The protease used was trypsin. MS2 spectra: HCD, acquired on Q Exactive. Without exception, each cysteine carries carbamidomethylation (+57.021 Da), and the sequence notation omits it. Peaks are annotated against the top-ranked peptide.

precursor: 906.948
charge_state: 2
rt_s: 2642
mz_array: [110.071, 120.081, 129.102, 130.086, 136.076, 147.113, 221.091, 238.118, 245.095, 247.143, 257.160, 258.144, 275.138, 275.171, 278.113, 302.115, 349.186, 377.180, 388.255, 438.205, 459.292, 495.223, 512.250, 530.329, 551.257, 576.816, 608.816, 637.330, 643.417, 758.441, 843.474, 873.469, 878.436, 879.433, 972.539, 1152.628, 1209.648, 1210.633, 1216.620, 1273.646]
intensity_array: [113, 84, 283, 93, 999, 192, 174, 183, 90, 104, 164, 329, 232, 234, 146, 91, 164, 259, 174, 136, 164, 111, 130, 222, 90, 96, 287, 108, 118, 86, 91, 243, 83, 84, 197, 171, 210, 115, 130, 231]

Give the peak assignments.
y1 +K	147.113
y2 +Q	275.171
y3 +I	388.255
y4 +A	459.292
y5 +A	530.329
y6 +I	643.417
y7 +D	758.441
y8 +D	873.469
y9 +V	972.539
y11 +PM(ox)	1216.620
y11^2	608.816
y12 +G	1273.646
y12^2	637.330
y16^2	878.436
b4	377.180
y1-17	130.086
y2-18	257.160
y2-17	258.144
y11-64	1152.628
y11-64^2	576.816
y12-64	1209.648
a2	129.102
a4	349.186
int YG	221.091
int PM(ox)	245.095
int GYG	278.113
int GPM(ox)	302.115
imm Y	136.076

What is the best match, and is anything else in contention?
GVYGYGPM(ox)VDDIAAIQK [99%]